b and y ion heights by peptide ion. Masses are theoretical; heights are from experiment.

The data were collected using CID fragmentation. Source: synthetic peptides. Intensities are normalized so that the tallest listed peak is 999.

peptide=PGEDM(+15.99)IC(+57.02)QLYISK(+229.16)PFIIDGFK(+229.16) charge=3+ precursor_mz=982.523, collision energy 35
376.2757 395 y1
399.1510 186 b4
523.3442 70 y2
546.1865 46 b5
580.3656 604 y3
583.3445 70 y8^2
659.2705 139 b6
695.3926 279 y4
761.9735 256 y9^2
805.4895 859 y10^2
808.4766 558 y5
819.3011 116 b7
862.0316 604 y11^2
890.9442 372 b13^2
921.5607 209 y6
939.4706 441 b14^2
943.5632 651 y12^2
947.3597 302 b8
1000.1053 349 y13^2
1013.0048 93 b15^2
1060.4438 186 b9
1064.1345 186 y14^2
1068.6292 116 y7
1069.5469 186 b16^2
1126.0889 46 b17^2
1144.1499 302 y15^2
1165.6819 999 y8
1183.6023 395 b18^2
1200.6919 232 y16^2
1212.1130 46 b19^2
1223.5071 116 b10
1274.2096 325 y17^2
1285.6472 256 b20^2
1331.7230 70 y18^2
1336.5912 116 b11
1396.2444 209 y19^2
1423.6232 70 b12
1424.7551 46 y20^2
1522.9397 46 y9
1609.9718 23 y10

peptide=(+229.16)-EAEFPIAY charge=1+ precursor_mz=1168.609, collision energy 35
359.2128 60 b1
430.2499 80 b2
463.2551 10 y4
559.2925 470 b3
610.3235 20 y5
706.3609 999 b4
803.4137 160 b5
916.4977 529 b6
987.5349 819 b7

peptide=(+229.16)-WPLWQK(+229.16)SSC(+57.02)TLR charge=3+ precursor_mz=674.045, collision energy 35
389.2507 20 y3
416.2495 160 b1
513.3023 10 b2
540.8053 20 y7^2
549.2814 10 y4
604.8346 40 y8^2
626.3864 70 b3
636.3134 30 y5
649.3947 60 b6^2
692.9107 10 b7^2
697.8742 70 y9^2
723.3454 50 y6
736.4268 20 b8^2
754.4163 30 y10^2
802.9426 999 y11^2
812.4656 20 b4
816.4421 40 b9^2
866.9659 50 b10^2
923.5079 130 b11^2
940.5242 10 b5
1080.6033 10 y7

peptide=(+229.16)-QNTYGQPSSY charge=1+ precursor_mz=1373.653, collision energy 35
453.1980 10 y4
472.2717 30 b2
573.3194 80 b3
736.3827 150 b4
793.4042 140 b5
921.4628 999 b6
1016.4319 10 y9
1018.5155 20 b7
1105.5476 90 b8
1192.5796 130 b9

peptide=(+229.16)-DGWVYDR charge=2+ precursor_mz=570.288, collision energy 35
175.1190 120 y1
290.1459 10 y2
345.1971 899 b1
402.2186 20 b2
453.2092 20 y3
552.2776 120 y4
588.2979 70 b3
687.3663 170 b4
738.3569 20 y5
795.3784 999 y6
850.4297 80 b5
965.4566 430 b6

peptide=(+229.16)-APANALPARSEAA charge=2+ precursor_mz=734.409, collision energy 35
301.2073 330 b1
302.6561 30 y6^2
377.1667 10 y4
398.2601 20 b2
469.2972 30 b3
533.2678 20 y5
546.3298 130 b9^2
583.3401 90 b4
584.3094 70 y12^2
589.8458 50 b10^2
654.3773 719 b5
689.8857 230 b12^2
701.3577 340 y7
767.4613 450 b6
814.4418 120 y8
885.4789 100 y9
935.5512 40 b8
999.5218 80 y10
1070.5588 40 y11
1167.6117 999 y12

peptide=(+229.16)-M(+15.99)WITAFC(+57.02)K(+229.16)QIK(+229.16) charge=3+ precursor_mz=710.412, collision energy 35
376.2757 333 y1
727.4337 333 y8^2
783.9757 333 y9^2
877.0154 999 y10^2

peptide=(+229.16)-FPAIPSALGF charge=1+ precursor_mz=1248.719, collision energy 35
377.2386 90 b1
474.2914 40 b2
545.3285 310 b3
591.3137 440 y6
658.4125 999 b4
704.3978 50 y7
755.4653 10 b5
842.4974 90 b6
872.4876 260 y9
913.5345 150 b7
1026.6185 300 b8
1083.6400 320 b9

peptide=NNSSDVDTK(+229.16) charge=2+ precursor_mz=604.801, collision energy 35
229.0931 190 b2
316.1252 80 b3
376.2757 300 y1
403.1572 50 b4
447.2425 130 y6^2
477.3234 310 y2
490.7585 60 y7^2
518.1841 160 b5
547.7800 50 y8^2
592.3503 999 y3
617.2526 90 b6
691.4188 230 y4
732.2795 140 b7
806.4457 230 y5
833.3271 80 b8
893.4777 330 y6
980.5098 310 y7

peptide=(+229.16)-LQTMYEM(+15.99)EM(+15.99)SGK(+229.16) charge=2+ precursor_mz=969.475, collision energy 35
343.2543 361 b1
376.2757 659 y1
433.2972 383 y2
471.3128 723 b2
472.2249 149 y6^2
520.3292 340 y3
572.3605 510 b3
618.2779 42 y8^2
667.3646 468 y4
683.7982 106 y9^2
703.4010 893 b4
734.3220 42 y10^2
796.4072 999 y5
798.3513 85 y11^2
866.4644 914 b5
943.4426 425 y6
995.5070 957 b6
1072.4852 340 y7
1142.5424 213 b7
1235.5486 510 y8
1271.5850 553 b8
1366.5890 298 y9
1418.6204 64 b9
1467.6367 446 y10
1505.6523 128 b10
1562.6738 64 b11
1595.6953 298 y11

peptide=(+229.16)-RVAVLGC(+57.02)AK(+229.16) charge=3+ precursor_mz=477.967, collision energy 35
193.6393 30 b1^2
243.1735 50 b2^2
278.6920 110 b3^2
304.1754 90 y3^2
328.2263 150 b4^2
332.6861 60 y4^2
376.2757 659 y1
384.7683 310 b5^2
386.2713 50 b1
389.2281 50 y5^2
413.2790 340 b6^2
438.7624 60 y6^2
447.3128 999 y2
485.3397 50 b2
493.2943 300 b7^2
523.8151 70 y8^2
528.8129 170 b8^2
556.3768 80 b3
607.3435 280 y3
655.4453 190 b4
664.3650 599 y4
768.5293 120 b5
777.4490 110 y5
825.5508 70 b6
876.5175 10 y6
1046.6229 10 y8

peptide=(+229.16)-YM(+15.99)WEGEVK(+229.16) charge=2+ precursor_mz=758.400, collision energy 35
376.2757 10 y1
393.2336 10 b1
475.3441 20 y2
661.4082 30 y4
726.3483 999 b3
855.3909 10 b4
976.5301 10 y6
1041.4550 10 b6

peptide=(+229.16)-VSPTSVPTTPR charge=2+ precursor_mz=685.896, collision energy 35
272.1717 70 y2
329.2386 589 b1
373.2194 30 y3
416.2707 509 b2
474.2671 20 y4
571.3198 480 y5
614.3711 70 b4
701.4031 230 b5
757.4203 80 y7
800.4716 679 b6
858.4680 50 y8
955.5208 749 y9
998.5720 150 b8
1042.5527 999 y10
1099.6196 140 b9
1196.6724 30 b10